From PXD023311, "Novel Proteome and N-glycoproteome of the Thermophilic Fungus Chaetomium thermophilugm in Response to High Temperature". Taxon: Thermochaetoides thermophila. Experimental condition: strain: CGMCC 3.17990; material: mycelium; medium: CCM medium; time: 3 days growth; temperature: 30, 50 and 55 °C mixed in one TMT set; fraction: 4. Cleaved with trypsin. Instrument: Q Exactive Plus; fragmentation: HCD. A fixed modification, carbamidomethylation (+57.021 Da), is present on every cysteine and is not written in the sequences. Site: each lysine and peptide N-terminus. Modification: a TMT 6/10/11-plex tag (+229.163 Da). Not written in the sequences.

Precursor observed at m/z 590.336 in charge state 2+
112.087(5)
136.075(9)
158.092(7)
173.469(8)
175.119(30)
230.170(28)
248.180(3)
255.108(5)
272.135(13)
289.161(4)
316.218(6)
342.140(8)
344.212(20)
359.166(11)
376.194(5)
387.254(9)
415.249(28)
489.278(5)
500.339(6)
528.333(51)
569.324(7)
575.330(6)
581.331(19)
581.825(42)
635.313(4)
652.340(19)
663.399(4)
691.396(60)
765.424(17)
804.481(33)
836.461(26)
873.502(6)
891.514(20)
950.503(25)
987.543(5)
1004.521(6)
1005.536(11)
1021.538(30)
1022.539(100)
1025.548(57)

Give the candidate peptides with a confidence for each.
* NAIYLSNR | 99%

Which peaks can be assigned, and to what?
- 112.087: imm. R-NH3
- 136.075: imm. Y
- 158.092: y1-NH3
- 175.119: y1
- 230.170: cleaved tag
- 272.135: y2-NH3
- 289.161: y2
- 316.218: a1
- 344.212: b1
- 359.166: y3-NH3
- 376.194: y3
- 387.254: a2
- 415.249: b2
- 489.278: y4
- 500.339: a3
- 528.333: b3
- 581.331: parent-H2O++
- 581.825: parent-NH3++
- 635.313: y5-NH3
- 652.340: y5
- 663.399: a4
- 691.396: b4
- 765.424: y6
- 804.481: b5
- 836.461: y7
- 873.502: b6-H2O
- 891.514: b6
- 987.543: b7-H2O

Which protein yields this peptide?
Small glutamine-rich tetratricopeptide repeat-containing protein 2-like protein (CTHT_0031300, G0S4K2, Chaetomium thermophilum), residues 144 to 151.

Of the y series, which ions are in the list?
y1, y2, y3, y4, y5, y6 and y7.

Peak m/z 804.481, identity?
m/z: 804.481 | Ion: b5 | Description: the first 5 residues (NAIYL), charge 1+

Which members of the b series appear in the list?
b1, b2, b3, b4, b5 and b6.